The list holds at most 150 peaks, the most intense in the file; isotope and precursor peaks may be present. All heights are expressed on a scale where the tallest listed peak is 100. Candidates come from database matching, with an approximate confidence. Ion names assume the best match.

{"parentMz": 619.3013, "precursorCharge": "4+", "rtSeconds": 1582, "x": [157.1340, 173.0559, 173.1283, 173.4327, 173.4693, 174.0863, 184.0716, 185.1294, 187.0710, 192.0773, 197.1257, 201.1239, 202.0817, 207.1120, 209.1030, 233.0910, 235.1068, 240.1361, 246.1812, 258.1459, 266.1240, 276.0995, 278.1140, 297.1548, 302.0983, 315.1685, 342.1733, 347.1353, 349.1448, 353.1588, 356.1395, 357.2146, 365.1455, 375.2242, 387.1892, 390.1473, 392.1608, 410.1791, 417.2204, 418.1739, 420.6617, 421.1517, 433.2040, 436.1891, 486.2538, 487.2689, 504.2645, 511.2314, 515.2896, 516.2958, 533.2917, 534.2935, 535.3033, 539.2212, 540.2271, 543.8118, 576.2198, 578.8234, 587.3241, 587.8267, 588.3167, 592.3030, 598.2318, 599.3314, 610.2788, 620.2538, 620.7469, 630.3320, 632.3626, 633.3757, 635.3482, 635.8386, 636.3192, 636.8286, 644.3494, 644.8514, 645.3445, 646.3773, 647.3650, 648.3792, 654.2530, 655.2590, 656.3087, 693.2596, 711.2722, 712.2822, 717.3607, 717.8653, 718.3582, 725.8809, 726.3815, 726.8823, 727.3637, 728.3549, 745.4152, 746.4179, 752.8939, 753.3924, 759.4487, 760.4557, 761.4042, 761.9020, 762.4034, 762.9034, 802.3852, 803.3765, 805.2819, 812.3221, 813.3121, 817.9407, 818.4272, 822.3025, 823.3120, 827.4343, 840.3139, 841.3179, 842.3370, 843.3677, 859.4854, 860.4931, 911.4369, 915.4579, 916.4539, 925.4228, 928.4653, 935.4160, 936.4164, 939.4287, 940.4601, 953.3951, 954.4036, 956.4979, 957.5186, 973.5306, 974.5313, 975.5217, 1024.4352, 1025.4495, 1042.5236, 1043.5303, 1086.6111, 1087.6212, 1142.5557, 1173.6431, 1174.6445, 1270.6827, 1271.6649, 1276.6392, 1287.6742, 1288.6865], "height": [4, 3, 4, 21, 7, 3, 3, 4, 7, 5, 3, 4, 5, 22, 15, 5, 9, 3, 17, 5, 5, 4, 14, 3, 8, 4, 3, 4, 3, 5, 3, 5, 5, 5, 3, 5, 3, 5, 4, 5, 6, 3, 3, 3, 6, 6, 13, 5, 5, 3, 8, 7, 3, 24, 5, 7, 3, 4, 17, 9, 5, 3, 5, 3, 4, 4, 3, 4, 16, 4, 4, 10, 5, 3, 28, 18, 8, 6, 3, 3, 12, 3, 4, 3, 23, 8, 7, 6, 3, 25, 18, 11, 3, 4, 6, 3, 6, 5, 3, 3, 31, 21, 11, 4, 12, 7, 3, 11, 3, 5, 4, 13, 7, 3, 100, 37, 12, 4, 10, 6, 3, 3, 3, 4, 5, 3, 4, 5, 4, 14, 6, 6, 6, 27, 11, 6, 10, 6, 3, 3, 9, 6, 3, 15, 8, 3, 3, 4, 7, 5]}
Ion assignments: 157.13 [internal IA-CO], 173.06 [internal N[Deamidated]G], 173.13 [internal SL-CO], 174.09 [internal NS-CO], 184.07 [internal NS-H2O], 185.13 [internal IA], 187.07 [internal GE], 201.12 [internal SL], 202.08 [internal NS], 207.11 [internal AY-CO], 209.10 [b2], 235.11 [internal AY], 240.14 [internal KE-H2O], 246.18 [y2], 258.15 [internal KE], 266.12 [b3], 278.11 [internal YN], 297.15 [internal NSL-H2O], 302.10 [internal GEN[Deamidated]], 315.17 [internal NSL], 347.14 [b8-H2O²⁺], 353.16 [b4], 356.14 [b8²⁺], 357.21 [y3-H2O], 365.15 [internal YNS], 375.22 [y3], 387.19 [internal KEE], 410.18 [b5], 420.66 [b9²⁺], 486.25 [y4-H2O], 487.27 [y8²⁺], 504.26 [y4], 535.30 [y9-NH3²⁺], 539.22 [b6], 540.23 [b6 M+1], 543.81 [y9²⁺], 587.32 [y10²⁺], 587.83 [y10²⁺ M+1], 632.36 [y5], 635.35 [y11-H2O²⁺], 635.84 [y11-NH3²⁺], 644.35 [y11²⁺], 644.85 [y11²⁺ M+1], 654.25 [b7], 655.26 [b7 M+1], 693.26 [b8-H2O], 711.27 [b8], 712.28 [b8 M+1], 717.36 [y12-NH3²⁺], 717.87 [y12-NH3²⁺ M+1], 725.88 [y12²⁺], 726.38 [y12²⁺ M+1], 726.88 [y12²⁺ M+2], 752.89 [y13-NH3²⁺], 753.39 [y13-NH3²⁺ M+1], 761.40 [y13²⁺], 761.90 [y13²⁺ M+1], 762.40 [y13²⁺ M+2], 762.90 [y13²⁺ M+3], 812.32 [a9], 817.94 [y14²⁺], 822.30 [b9-H2O], 823.31 [b9-H2O M+1], 840.31 [b9], 841.32 [b9 M+1], 859.49 [y7], 860.49 [y7 M+1], 953.40 [b10], 954.40 [b10 M+1], 956.50 [y8-NH3], 973.53 [y8], 974.53 [y8 M+1], 1024.44 [b11], 1086.61 [y9], 1087.62 [y9 M+1], 1173.64 [y10], 1174.64 [y10 M+1], 1287.67 [y11], 1288.69 [y11 M+1]
Best candidate: AHGSGEN[Deamidated]GEIAYNSLNNIKEEVK (98%)
Mods: deamidation on N7
Calculated mass: 2473.1721 Da
Explained intensity: 73%
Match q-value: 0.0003

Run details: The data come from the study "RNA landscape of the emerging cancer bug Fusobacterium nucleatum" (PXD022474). Sample origin: Fusobacterium nucleatum subsp. nucleatum ATCC 23726. Sample details: strain: ATCC 23726. Enzyme: trypsin. The spectra come from Orbitrap Fusion, and fragmentation was by HCD.